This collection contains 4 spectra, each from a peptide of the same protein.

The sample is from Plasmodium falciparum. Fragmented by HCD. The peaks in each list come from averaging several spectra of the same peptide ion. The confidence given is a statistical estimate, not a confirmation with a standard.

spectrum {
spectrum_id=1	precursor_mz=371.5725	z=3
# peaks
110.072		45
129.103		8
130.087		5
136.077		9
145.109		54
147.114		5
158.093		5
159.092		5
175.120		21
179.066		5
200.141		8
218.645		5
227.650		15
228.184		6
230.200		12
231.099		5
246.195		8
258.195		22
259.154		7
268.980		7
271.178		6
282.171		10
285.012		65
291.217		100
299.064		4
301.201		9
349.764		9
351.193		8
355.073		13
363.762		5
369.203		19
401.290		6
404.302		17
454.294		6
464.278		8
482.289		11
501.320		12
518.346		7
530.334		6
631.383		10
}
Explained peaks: 291.217 y(1) +K(itraq4); 404.302 y(2) +I; 518.346 y(3) +N; 282.171 b(1) +(itraq4)-H; 369.203 b(2) +S; 482.289 b(3) +L; 501.320 y(3)-NH3; 351.193 b(2)-H2O; 464.278 b(3)-H2O; 454.294 a(3); 110.072 immonium H; 145.109 whole tag
Ranking:
1) (itraq4)-HSLLNIK(itraq4) (high)

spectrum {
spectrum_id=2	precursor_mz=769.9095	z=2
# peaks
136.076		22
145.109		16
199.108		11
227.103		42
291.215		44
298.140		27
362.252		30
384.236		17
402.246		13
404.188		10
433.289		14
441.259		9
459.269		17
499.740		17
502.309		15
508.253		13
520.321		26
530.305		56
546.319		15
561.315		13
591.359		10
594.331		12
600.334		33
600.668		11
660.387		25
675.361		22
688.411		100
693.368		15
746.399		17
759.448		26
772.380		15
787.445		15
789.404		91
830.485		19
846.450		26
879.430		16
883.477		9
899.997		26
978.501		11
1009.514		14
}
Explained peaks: 561.315 y(4); 660.387 y(5) +V; 846.450 y(7) +GE; 1009.514 y(8) +Y; 402.246 b(3) +(itraq4)-LGS; 459.269 b(4) +G; 530.305 b(5) +A; 693.368 b(6) +Y; 879.430 b(8) +GE; 978.501 b(9) +V; 384.236 b(3)-H2O; 441.259 b(4)-H2O; 675.361 b(6)-H2O; 502.309 a(5); 136.076 immonium Y; 145.109 whole tag
Ranking:
1) (itraq4)-LGSGAYGEVLLC(cam)R (high)

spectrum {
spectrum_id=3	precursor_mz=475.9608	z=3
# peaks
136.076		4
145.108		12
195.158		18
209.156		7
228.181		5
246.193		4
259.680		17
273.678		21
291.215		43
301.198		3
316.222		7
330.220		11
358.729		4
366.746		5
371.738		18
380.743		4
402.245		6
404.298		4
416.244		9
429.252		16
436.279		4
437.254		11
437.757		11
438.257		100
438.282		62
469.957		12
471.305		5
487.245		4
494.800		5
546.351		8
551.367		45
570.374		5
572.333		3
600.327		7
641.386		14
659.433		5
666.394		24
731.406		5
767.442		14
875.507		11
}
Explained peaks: 291.215 y(1) +K(itraq4); 438.282 y(2) +F; 551.367 y(3) +I; 666.394 y(4) +D; 767.442 y(5) +T; 209.156 b(1) 2+ +(itraq4)-K(itraq4); 546.351 b(2) +E; 273.678 b(2) 2+; 659.433 b(3) +L; 330.220 b(3) 2+; 380.743 b(4) 2+ +T; 875.507 b(5) +D; 438.257 b(5) 2+; 494.800 b(6) 2+ +I; 371.738 b(4)-H2O 2+; 429.252 b(5)-H2O 2+; 469.957 prec-H2O 3+; 145.108 whole tag
Ranking:
1) (itraq4)-K(itraq4)ELTDIFK(itraq4) (high)

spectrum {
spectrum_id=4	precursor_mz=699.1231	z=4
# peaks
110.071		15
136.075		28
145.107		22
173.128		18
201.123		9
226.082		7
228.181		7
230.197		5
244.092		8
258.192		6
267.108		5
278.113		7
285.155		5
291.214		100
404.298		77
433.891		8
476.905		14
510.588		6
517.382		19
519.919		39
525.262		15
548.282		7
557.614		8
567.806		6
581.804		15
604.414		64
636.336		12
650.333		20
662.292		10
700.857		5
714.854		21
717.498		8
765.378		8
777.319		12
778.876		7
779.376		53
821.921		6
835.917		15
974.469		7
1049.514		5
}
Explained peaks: 291.214 y(1) +K(itraq4); 404.298 y(2) +L; 517.382 y(3) +L; 604.414 y(4) +S; 717.498 y(5) +I; 258.192 b(1) +(itraq4)-I; 662.292 b(4) +EC(cam)D; 777.319 b(5) +D; 1049.514 b(6) +K(itraq4); 525.262 b(6) 2+; 581.804 b(7) 2+ +I; 650.333 b(8) 2+ +H; 433.891 b(8) 3+; 714.854 b(9) 2+ +E; 476.905 b(9) 3+; 779.376 b(10) 2+ +E; 519.919 b(10) 3+; 835.917 b(11) 2+ +I; 557.614 b(11) 3+; 974.469 b(13) 2+ +YN; 230.197 a(1); 173.128 int(IS-CO); 201.123 int(IS); 226.082 int(NE-H2O); 244.092 int(NE); 267.108 int(HE); 278.113 int(YN); 110.071 immonium H; 136.075 immonium Y; 145.107 whole tag
Ranking:
1) (itraq4)-IEC(cam)DDK(itraq4)IHEEIYNEISLLK(itraq4) (high)

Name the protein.
Calcium-dependent protein kinase 1 (CDPK1, P62344).

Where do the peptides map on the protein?
LGSGAYGEVLLCR (62-74), IECDDKIHEEIYNEISLLK (103-121), HSLLNIK (203-209), KELTDIFK (375-382).

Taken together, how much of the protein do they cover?
47 of 524 residues; coverage 9%.